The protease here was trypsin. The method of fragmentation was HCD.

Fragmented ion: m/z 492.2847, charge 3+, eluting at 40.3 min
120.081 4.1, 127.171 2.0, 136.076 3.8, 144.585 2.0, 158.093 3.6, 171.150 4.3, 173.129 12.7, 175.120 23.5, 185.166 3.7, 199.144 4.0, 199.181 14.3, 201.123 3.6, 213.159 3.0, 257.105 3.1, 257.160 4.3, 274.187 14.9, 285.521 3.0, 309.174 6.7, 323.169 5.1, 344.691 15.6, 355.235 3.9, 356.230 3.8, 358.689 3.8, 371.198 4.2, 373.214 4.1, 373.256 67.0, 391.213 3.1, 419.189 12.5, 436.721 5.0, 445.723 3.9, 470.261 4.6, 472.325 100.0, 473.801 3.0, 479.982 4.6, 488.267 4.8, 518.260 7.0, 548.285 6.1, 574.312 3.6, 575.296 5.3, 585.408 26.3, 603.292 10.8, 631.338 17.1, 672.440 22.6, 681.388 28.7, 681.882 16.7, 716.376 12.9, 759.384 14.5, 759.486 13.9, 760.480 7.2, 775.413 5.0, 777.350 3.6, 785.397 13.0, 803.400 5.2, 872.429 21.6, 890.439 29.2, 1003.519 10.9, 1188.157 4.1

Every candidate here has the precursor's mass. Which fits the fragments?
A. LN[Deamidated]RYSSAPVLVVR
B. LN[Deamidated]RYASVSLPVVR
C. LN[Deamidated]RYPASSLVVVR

Answer: C (LN[Deamidated]RYPASSLVVVR). Totals of matched b and y ions: 8 for A, 5 for B and 16 for C.

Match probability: 99%
Marked peaks: imm. Y 136.076, y1-17 158.093, internal VV-28 171.150, y1 175.120, internal LV-28 185.166, internal VV 199.144, a2 201.123, internal LV 213.159, y2-17 257.160, y2 274.187, b5(2+) 323.169, y3-17 356.230, b6(2+) 358.689, y3 373.256, b8-18(2+) 436.721, b8(2+) 445.723, y4 472.325, b4 548.285, y5 585.408, y6 672.440, y12(2+) 681.388, b6 716.376, y7 759.486, a7 775.413, b7-18 785.397, b7 803.400, b8-18 872.429, b8 890.439, b9 1003.519